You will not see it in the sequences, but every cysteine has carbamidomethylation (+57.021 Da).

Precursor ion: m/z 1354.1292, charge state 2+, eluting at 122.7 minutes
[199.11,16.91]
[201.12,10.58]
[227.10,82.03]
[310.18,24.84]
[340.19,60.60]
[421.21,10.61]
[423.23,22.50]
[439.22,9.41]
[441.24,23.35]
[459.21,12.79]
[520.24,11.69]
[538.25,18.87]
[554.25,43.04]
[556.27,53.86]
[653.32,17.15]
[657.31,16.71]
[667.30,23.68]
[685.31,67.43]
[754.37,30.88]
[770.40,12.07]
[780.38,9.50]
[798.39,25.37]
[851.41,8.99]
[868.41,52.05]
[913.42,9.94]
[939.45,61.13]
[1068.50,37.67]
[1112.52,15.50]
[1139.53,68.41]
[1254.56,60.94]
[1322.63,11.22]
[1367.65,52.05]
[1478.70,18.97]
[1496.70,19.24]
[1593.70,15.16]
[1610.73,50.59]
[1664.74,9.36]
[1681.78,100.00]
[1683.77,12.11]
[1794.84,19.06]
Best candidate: EVPELTDEIANELDAEANTVDEYK
Probability: 85%
Alternative assignments: EVPETLDEIANELDAEANTVDEYK, 15%
Elemental formula: C115H179N27O48 | Calculated monoisotopic mass: 2706.2396 Da | Share of listed intensity explained: 84% | From protein: Trigger factor (tig, P66934) | Location: 246-269 | Taxon: Staphylococcus aureus
Explained peaks under the best match:
310.18  y(2)
439.22  y(3)
554.25  y(4)
653.32  y(5)
754.37  y(6)
868.41  y(7)
939.45  y(8)
1068.50  y(9)
1139.53  y(10)
1254.56  y(11)
1367.65  y(12)
1496.70  y(13)
1610.73  y(14)
1681.78  y(15)
1794.84  y(16)
913.42  b(8)
421.21  y(3)-H2O
1593.70  y(14)-NH3
1664.74  y(15)-NH3
1322.63  b(12)-H2O
201.12  a(2)
199.11  internal-PE-CO
227.10  internal-PE
340.19  internal-PEL
441.24  internal-PELT
459.21  internal-ELTD
556.27  internal-PELTD
685.31  internal-PELTDE

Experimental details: Sample species: Staphylococcus aureus. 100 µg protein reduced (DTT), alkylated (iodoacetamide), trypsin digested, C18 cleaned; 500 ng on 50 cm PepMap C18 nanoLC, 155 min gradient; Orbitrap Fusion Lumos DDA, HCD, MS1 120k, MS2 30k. The proteins had been digested by trypsin. Run on Orbitrap Fusion Lumos.